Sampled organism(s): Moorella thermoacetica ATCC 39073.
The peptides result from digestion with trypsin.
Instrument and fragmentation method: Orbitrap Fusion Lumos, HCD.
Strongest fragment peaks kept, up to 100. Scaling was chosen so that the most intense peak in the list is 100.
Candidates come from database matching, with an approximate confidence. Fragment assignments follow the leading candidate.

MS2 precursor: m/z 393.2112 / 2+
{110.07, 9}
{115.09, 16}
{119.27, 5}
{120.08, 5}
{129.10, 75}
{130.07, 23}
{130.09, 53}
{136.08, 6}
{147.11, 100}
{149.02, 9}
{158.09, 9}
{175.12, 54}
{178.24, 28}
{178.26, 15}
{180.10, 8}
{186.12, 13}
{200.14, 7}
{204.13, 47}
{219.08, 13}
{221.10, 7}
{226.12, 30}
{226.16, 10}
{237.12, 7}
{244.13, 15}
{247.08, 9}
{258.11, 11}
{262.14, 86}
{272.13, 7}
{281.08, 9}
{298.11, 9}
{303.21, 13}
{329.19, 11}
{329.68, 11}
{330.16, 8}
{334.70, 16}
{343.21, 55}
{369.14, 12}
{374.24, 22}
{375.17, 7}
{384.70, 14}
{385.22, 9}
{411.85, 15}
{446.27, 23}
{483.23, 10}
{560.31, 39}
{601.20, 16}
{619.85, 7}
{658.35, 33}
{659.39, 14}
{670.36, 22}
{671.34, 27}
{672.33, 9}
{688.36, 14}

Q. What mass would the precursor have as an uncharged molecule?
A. The m/z less the proton mass (1.00728), all multiplied by 2, is 784.408 Da.

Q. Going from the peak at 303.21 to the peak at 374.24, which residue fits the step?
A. It works out to 71.03, which fits alanine (A) (residue mass 71.04).

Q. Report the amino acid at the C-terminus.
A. Residue: lysine (K).

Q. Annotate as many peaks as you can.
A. 147.11: y1, 129.10: y1-H2O, 130.09: y1-NH3, 204.13: y2, 560.31: y6, 226.12: b2, 671.34: y7-NH3, 374.24: y4, 670.36: y7-H2O, 688.36: y7, 384.70: p-NH3++, 303.21: y3, 186.12: y2-H2O, 258.11: internal-GEA, 483.23: b5

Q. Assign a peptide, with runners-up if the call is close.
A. PQGEAVGK
Certainty: 99%

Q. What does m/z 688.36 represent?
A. Identity of m/z 688.36: y7 - the last 7 residues (QGEAVGK), charge 1+.

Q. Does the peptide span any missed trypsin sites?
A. There are none.

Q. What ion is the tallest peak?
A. Assignment for m/z 147.11: y1, i.e. the last residue (K), charge 1+.